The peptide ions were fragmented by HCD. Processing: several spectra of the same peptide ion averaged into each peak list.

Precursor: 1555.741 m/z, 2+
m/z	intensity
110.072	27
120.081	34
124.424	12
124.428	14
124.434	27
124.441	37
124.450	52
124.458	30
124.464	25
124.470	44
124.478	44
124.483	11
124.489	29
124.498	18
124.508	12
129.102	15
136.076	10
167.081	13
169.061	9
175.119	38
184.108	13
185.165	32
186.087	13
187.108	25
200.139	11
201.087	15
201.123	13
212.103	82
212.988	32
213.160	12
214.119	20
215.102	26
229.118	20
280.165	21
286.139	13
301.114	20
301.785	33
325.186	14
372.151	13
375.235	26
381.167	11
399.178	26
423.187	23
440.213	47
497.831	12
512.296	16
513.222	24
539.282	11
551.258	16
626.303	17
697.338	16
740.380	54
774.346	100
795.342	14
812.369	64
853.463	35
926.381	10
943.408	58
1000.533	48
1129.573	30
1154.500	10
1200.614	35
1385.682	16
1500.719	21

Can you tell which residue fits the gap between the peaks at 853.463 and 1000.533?
Between the peaks lies a gap of 147.070, matching phenylalanine (F), for which the residue mass is 147.068.

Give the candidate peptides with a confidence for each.
NFHNLADM[+15.9949]PNIDVIDGQAEFINNHSLR
Certainty: 0.85
Close rivals: NFHNLADMP[+15.9949]NIDVIDGQAEFINNHSLR (prob. 0.15)
The doubt is over which residue is modified.

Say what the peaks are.
110.072	H immonium
120.081	F immonium
175.119	y1
286.139	IDG internal
301.114	DGQ internal
325.186	PNI internal
372.151	DGQA internal
375.235	y3
381.167	b3-H2O
399.178	b3
440.213	PNID internal
512.296	y4
513.222	b4
539.282	PNIDV internal
626.303	b5
697.338	b6
740.380	y6
795.342	b7-NH3
812.369	b7
853.463	y7
1000.533	y8
1129.573	y9
1200.614	y10
1385.682	y12
1500.719	y13

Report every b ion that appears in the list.
b3, b4, b5, b6 and b7.

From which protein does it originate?
Probable pyridine nucleotide-disulfide oxidoreductase RclA (rclA, P77212), residues 82 to 108.